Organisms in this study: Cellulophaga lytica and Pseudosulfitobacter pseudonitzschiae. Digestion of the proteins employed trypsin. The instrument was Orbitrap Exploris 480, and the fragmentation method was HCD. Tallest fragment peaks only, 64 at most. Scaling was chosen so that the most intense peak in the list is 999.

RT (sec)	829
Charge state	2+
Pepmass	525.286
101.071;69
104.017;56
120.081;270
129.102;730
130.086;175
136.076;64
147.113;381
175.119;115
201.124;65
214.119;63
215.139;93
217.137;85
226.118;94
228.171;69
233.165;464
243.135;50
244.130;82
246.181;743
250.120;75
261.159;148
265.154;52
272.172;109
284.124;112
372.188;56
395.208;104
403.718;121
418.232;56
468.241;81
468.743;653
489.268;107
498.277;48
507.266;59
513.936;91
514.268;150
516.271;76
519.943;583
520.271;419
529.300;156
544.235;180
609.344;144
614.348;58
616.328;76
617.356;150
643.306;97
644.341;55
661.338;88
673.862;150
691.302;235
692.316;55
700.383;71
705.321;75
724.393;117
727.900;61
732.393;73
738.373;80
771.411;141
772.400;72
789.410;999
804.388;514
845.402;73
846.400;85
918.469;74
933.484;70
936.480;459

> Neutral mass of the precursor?
Take the m/z, subtract 1.00728, multiply what remains by 2, and you get 1048.557 Da.

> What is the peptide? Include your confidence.
IFGDKAGDVK (0.99)

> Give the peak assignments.
120.08 immonium F; 129.10 y1-H2O; 130.09 y1-NH3; 147.11 y1; 228.17 y2-H2O; 233.17 a2; 244.13 int DK; 246.18 y2; 261.16 b2; 372.19 int GDKA; 395.21 y8^2; 418.23 y4; 468.74 y9^2; 489.27 y5; 617.36 y6; 732.39 y7; 789.41 y8; 804.39 b8; 918.47 y9-H2O; 936.48 y9

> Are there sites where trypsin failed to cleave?
No cut occurred after K5, so the count is 1.